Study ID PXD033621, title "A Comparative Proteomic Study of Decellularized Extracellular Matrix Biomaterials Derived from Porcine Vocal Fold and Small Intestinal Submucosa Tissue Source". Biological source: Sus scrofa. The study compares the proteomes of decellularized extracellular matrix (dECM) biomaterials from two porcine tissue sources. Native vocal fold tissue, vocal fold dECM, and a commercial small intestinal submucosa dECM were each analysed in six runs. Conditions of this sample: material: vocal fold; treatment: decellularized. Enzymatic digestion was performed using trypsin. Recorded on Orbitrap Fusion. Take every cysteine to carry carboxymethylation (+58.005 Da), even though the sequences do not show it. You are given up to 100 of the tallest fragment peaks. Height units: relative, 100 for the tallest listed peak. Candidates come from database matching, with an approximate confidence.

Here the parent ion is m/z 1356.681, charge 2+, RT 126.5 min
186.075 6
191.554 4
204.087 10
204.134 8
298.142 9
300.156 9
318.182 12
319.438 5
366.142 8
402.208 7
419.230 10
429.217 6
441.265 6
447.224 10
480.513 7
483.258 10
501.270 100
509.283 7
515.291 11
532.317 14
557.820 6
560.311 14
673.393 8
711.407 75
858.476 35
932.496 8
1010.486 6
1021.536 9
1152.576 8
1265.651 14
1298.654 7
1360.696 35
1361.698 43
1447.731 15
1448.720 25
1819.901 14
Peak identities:
  204.134 y_2 +GK
  501.270 y_5 +PAE
  711.407 y_7 +PL
  858.476 y_8 +F
  1021.536 y_9 +Y
  1360.696 y_12 +PNQ
  1447.731 y_13 +S
  1819.901 y_17
  300.156 b_3 +LEG
  447.224 b_4 +F
  560.311 b_5 +L
  673.393 b_6 +L
  1152.576 b_11
  1265.651 b_12 +L
  483.258 y_5-H2O
  429.217 b_4-H2O
  932.496 b_9-H2O
  419.230 a_4
  532.317 a_5
  298.142 internal PAE
  318.182 internal GFL
  1361.698 y_12+i
Rank 1: LEGFLLGYGSN(+0.98)LSPNQYFPLPAEGK 90%
Modified residues: deamidation on N11 | Formula: C127H186N28O38 | Calculated monoisotopic mass: 2711.3483 Da | Intensity explained: 80% | Bond coverage: 13 of 24